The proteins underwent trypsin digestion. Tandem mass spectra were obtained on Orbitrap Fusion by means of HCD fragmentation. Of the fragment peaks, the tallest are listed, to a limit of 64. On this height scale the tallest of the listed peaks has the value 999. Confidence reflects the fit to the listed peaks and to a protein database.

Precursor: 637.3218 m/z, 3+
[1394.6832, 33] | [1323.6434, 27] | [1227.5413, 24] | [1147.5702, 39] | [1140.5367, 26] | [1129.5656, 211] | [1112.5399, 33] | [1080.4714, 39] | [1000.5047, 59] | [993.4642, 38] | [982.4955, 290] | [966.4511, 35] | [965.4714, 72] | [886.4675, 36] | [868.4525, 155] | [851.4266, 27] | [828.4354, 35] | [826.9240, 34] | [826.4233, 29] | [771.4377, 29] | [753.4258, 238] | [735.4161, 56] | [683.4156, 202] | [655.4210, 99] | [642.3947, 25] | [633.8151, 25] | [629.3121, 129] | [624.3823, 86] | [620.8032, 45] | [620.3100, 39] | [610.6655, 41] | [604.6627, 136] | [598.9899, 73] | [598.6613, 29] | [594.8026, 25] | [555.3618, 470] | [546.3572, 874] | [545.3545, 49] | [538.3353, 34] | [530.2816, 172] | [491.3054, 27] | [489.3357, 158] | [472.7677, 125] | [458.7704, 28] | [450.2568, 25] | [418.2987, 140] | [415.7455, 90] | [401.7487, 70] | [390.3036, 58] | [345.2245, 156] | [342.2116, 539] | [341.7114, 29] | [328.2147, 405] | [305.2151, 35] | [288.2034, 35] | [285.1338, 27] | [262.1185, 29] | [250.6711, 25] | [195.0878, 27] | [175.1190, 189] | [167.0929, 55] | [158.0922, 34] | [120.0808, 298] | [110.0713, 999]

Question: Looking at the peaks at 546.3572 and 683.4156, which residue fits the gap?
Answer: The two peaks differ by 137.0584; this matches histidine (H), residue mass 137.0589.

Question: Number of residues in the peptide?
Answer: A total of 14 residues.

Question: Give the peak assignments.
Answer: 175.1190 y1; 288.2034 y2; 345.2245 y3; 555.3618 y5; 1080.4714 y9; 1227.5413 y10; 418.2987 b1; 489.3357 b2; 546.3572 b3; 683.4156 b4; 342.2116 b4(2+); 415.7455 b5(2+); 472.7677 b6(2+); 530.2816 b7(2+); 594.8026 b8(2+); 158.0922 y1-17; 538.3353 y5-17; 624.3823 y6-98; 753.4258 y7-98; 868.4525 y8-98; 982.4955 y9-98; 1129.5656 y10-98; 633.8151 y11-98(2+); 1323.6434 y12-98; 1394.6832 y13-98; 629.3121 b9-98(2+); 390.3036 a1; 655.4210 a4; 604.6627 parent-98(3+); 167.0929 int. GH-28; 195.0878 int. GH; 262.1185 int. FN; 285.1338 int. HF; 110.0713 immonium H; 120.0808 immonium F; 305.2151 tag ion

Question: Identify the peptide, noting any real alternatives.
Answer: [+304.2071]-IAGHFNDES[+79.9663]PLGLR [99%]